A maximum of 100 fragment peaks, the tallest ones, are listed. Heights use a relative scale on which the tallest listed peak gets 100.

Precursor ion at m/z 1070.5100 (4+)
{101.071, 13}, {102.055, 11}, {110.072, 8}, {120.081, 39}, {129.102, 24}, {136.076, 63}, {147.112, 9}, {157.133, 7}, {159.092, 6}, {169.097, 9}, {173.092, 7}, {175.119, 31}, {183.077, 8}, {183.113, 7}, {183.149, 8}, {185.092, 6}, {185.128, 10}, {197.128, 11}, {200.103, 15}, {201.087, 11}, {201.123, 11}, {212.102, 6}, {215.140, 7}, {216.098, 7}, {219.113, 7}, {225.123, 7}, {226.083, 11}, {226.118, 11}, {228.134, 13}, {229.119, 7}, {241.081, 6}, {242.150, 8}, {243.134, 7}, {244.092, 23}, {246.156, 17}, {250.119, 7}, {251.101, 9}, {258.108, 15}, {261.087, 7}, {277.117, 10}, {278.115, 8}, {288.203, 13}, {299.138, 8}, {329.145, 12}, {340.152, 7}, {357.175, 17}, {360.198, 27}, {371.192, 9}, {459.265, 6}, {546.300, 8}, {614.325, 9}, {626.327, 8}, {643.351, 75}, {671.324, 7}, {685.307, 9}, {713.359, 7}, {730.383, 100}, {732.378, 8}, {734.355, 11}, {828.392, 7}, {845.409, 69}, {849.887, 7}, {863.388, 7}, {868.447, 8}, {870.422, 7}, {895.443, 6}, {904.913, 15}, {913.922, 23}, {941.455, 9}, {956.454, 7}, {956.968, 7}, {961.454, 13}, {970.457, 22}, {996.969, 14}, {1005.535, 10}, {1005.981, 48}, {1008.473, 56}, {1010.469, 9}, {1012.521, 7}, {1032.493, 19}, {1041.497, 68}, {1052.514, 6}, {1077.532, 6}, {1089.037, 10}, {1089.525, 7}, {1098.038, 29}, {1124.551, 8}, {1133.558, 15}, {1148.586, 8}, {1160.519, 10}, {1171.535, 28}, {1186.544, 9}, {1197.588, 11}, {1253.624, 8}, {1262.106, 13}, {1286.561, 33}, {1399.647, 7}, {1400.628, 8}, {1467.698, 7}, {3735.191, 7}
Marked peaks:
* 175.119 = y1
* 246.156 = y2
* 360.198 = y3
* 459.265 = y4
* 546.300 = y5
* 643.351 = y6
* 730.383 = y7
* 845.409 = y8
* 1008.473 = y9
* 1171.535 = y10
* 1286.561 = y11
* 1399.647 = y12
* 201.087 = b2
* 849.887 = b15²⁺
* 913.922 = b16²⁺
* 970.457 = b17²⁺
* 1005.981 = b18²⁺
* 1041.497 = b19²⁺
* 1098.038 = b20²⁺
* 1133.558 = b21²⁺
* 1197.588 = b22²⁺
* 1262.106 = b23²⁺
* 626.327 = y6-NH3
* 713.359 = y7-NH3
* 183.077 = b2-H2O
* 904.913 = b16-H2O²⁺
* 961.454 = b17-H2O²⁺
* 996.969 = b18-H2O²⁺
* 1032.493 = b19-H2O²⁺
* 1089.037 = b20-H2O²⁺
* 1089.525 = b20-NH3²⁺
* 1124.551 = b21-H2O²⁺
* 102.055 = a1
* 173.092 = a2
* 157.133 = int(LA-CO)
* 185.092 = int(SP)
* 185.128 = int(LA)
* 200.103 = int(AQ)
* 201.123 = int(DL-CO)
* 215.140 = int(EL-CO)
* 216.098 = int(QD-CO)
* 219.113 = int(AF)
* 225.123 = int(EL-H2O)
* 228.134 = int(LN)
* 229.119 = int(DL)
* 242.150 = int(QI)
* 243.134 = int(EL)
* 244.092 = int(QD)
* 258.108 = int(EQ)
* 277.117 = int(FE)
* 329.145 = int(AQE)
* 357.175 = int(VEQ)
* 371.192 = int(EQI)
* 101.071 = immonium Q
* 110.072 = immonium H
* 120.081 = immonium F
* 136.076 = immonium Y
Proposed sequence: EAFESDLAAHQDRVEQIAAIAQELNELDYYDSPSVNAR at M+1 - 0.70; or EAFESDLAAHQDRVEQIAAIAQELN(deam)ELDYYDSPSVNAR - 0.20
From protein: Alpha-actinin-1 (ACTN1, P12814); Species: Homo sapiens; Neutral mass: 4278.011 Da (M+1 peak)

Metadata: Sample source (organism): Homo sapiens. Fragmentation | HCD.